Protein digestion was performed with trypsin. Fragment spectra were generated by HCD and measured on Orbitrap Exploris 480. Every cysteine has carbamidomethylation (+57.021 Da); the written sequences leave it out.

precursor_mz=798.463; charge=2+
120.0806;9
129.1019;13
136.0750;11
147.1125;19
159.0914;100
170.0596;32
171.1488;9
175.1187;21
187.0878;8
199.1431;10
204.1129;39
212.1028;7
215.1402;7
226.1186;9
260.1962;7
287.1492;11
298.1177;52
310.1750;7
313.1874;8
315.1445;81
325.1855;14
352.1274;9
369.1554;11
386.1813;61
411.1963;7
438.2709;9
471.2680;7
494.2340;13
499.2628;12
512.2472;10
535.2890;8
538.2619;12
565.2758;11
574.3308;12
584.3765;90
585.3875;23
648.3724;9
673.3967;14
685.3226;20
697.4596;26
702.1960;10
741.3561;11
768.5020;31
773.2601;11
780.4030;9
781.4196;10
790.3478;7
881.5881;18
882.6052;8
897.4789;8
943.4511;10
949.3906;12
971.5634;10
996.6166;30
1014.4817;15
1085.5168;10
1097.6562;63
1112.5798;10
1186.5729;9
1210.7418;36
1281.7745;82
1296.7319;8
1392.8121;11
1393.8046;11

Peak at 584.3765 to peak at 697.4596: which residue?
The gap is 113.0831, which matches leucine or isoleucine (L/I), residue mass 113.0841.

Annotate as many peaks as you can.
immonium W: 159.0914
y5: 584.3765
y12: 1281.7745
b2: 315.1445
y10: 1097.6562
b3: 386.1813
b2-NH3: 298.1177
y11: 1210.7418
y7: 768.5020
y9: 996.6166
y6: 697.4596
y1: 147.1125
y8: 881.5881
internal LPN: 325.1855
y1-H2O: 129.1019
b4: 499.2628
y13-NH3 13C: 1393.8046
y13-NH3: 1392.8121
b3-NH3: 369.1554
a2: 287.1492
internal LPNL: 438.2709
internal QAL: 313.1874
y2: 260.1962
internal PN: 212.1028
internal LT: 215.1402
a4: 471.2680

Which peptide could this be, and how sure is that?
WQALTDLALPNLLK
Probability correct: 99%

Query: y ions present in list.
y1, y2, y5, y6, y7, y8, y9, y10, y11 and y12.